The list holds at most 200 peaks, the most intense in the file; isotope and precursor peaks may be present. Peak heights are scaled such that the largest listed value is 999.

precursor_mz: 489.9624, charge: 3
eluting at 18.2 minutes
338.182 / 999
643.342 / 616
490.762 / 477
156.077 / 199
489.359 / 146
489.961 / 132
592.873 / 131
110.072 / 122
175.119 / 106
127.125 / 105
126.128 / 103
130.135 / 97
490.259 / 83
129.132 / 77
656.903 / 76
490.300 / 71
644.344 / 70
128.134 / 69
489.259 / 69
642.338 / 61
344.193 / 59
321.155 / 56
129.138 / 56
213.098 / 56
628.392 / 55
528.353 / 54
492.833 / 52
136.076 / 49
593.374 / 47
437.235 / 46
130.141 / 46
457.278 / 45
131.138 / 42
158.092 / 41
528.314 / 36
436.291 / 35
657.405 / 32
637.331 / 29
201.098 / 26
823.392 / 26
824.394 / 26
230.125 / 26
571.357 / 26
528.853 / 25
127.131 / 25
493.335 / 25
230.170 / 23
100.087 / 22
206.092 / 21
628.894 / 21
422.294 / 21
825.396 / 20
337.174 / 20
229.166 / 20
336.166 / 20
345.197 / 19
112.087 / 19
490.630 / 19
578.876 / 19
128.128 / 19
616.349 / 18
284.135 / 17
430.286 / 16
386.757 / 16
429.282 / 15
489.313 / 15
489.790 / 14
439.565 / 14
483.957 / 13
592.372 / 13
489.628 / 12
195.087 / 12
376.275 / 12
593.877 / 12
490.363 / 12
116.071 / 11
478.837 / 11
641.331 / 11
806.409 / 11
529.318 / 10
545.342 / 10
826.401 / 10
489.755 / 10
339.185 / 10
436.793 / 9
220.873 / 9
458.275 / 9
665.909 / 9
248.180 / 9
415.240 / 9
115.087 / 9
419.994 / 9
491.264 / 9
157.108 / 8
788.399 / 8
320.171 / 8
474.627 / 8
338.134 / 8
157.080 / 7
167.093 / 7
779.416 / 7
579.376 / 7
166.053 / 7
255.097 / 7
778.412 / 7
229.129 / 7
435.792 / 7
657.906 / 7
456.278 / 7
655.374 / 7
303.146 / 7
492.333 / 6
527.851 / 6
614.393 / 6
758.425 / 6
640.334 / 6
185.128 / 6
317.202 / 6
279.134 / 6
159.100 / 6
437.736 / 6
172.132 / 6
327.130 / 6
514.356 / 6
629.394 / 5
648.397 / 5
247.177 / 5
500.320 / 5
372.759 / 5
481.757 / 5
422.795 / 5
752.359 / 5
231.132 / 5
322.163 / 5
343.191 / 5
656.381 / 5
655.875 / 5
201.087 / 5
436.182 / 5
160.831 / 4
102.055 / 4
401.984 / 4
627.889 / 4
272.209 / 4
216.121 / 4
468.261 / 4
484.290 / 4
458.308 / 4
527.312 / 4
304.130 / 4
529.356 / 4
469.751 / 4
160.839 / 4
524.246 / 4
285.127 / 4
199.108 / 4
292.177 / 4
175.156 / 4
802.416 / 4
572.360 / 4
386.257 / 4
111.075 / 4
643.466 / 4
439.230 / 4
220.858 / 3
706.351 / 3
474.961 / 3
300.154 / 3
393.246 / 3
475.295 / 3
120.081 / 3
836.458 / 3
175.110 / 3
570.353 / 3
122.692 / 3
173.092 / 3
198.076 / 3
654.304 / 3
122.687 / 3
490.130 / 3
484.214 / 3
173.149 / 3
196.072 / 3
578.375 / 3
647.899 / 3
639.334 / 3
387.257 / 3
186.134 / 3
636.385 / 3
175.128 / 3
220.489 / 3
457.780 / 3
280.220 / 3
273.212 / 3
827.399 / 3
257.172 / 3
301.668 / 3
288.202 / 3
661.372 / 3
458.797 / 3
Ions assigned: [(156.077, "y1"), (213.098, "y2"), (284.135, "y3"), (484.214, "y5"), (386.757, "b3²⁺"), (436.291, "b4²⁺"), (492.833, "b5²⁺"), (528.353, "b6²⁺"), (592.873, "b7²⁺"), (628.392, "b8²⁺"), (656.903, "b9²⁺"), (195.087, "y2-H2O"), (806.409, "y8-H2O"), (647.899, "b9-H2O²⁺"), (483.957, "prec-H2O³⁺"), (489.961, "prec³⁺"), (102.055, "Imm-E"), (110.072, "Imm-H"), (230.170, "intact tag"), (126.128, "reporter ion"), (127.125, "reporter ion"), (127.131, "reporter ion"), (128.128, "reporter ion"), (128.134, "reporter ion"), (129.132, "reporter ion"), (129.138, "reporter ion"), (130.135, "reporter ion"), (130.141, "reporter ion"), (131.138, "reporter ion"), (111.075, "Imm-H M+1"), (157.080, "y1 M+1"), (387.257, "b3²⁺ M+1"), (436.793, "b4²⁺ M+1"), (484.290, "prec-H2O³⁺ M+1"), (490.300, "prec³⁺ M+1"), (490.630, "prec³⁺ M+2"), (493.335, "b5²⁺ M+1"), (528.853, "b6²⁺ M+1"), (529.356, "b6²⁺ M+2"), (593.374, "b7²⁺ M+1"), (593.877, "b7²⁺ M+2"), (628.894, "b8²⁺ M+1"), (629.394, "b8²⁺ M+2"), (657.405, "b9²⁺ M+1"), (657.906, "b9²⁺ M+2")]
Candidate peptides:
#1 [TMT6plex]-K[TMT6plex]GQVLAEAGH	secure
Mods: a TMT 6/10/11-plex tag on the N-terminus and a TMT 6/10/11-plex tag on K1 | Molecular formula: C59[13C]8H112N16[15N]2O18 | Error: +2.9 ppm | Matched intensity: 32% | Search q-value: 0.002 | Taxon: Oceanidesulfovibrio marinus | Observed mass: 1466.865 Da | Specificity: one end was not made by the enzyme | Residues the ladder does not order: K1-Q3

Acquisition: Organism(s): Oceanidesulfovibrio marinus. The sample: run type: fraction series; strain: CS1; material: cells. The protein sample was treated with trypsin for digestion. Fragmentation was carried out by HCD, with Q Exactive Plus as the instrument.